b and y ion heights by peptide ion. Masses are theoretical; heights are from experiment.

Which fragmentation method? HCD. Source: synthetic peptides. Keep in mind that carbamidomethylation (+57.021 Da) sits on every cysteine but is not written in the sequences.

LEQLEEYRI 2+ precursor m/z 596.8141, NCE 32
132.102	3	y_1+
243.134	41	b_2+
288.203	12	y_2+
371.193	35	b_3+
411.721	2	y_6++
451.266	43	y_3+
484.277	4	b_4+
580.309	42	y_4+
709.352	100	y_5+
822.436	88	y_6+
950.494	90	y_7+
1061.526	8	b_8+
1079.537	21	y_8+

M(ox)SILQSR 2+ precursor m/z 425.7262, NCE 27
175.119	4	y_1+
235.075	22	b_2+
252.150	9	y_4++
262.151	15	y_2+
348.159	20	b_3+
390.210	43	y_3+
503.294	100	y_4+
616.378	44	y_5+
703.410	30	y_6+

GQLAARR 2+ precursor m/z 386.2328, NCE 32
175.119	100	y_1+
186.087	70	b_2+
237.151	5	y_4++
293.693	14	y_5++
299.171	11	b_3+
357.722	7	y_6++
402.257	8	y_3+
473.294	23	y_4+
586.378	19	y_5+
597.347	5	b_6+

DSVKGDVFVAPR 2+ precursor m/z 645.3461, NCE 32
175.119	3	y_1+
203.066	13	b_2+
272.172	9	y_2+
302.135	2	b_3+
343.209	13	y_3+
430.230	1	b_4+
442.277	8	y_4+
487.251	4	b_5+
494.782	56	y_9++
544.317	9	y_10++
587.833	11	y_11++
589.346	21	y_5+
602.278	5	b_6+
688.414	27	y_6+
701.346	2	b_7+
803.441	13	y_7+
848.415	2	b_8+
860.462	100	y_8+
988.557	31	y_9+
1018.520	2	b_10+
1087.626	2	y_10+

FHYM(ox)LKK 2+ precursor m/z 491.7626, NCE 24
147.113	31	y_1+
275.208	6	y_2+
285.135	89	b_2+
388.292	3	y_3+
418.228	77	y_6++
448.198	12	b_3+
535.327	6	y_4+
595.233	6	b_4+
698.391	100	y_5+
708.317	20	b_5+
835.449	4	y_6+
836.412	22	b_6+

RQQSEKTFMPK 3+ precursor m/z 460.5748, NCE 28
147.113	60	y_1+
244.166	100	y_2+
375.206	20	y_3+
413.226	26	b_3+
429.725	22	b_7++
500.258	21	b_4+
503.259	37	b_8++
522.274	27	y_4+
568.779	30	b_9++
623.322	61	y_5+
629.300	90	b_5+
751.417	17	y_6+
757.395	22	b_6+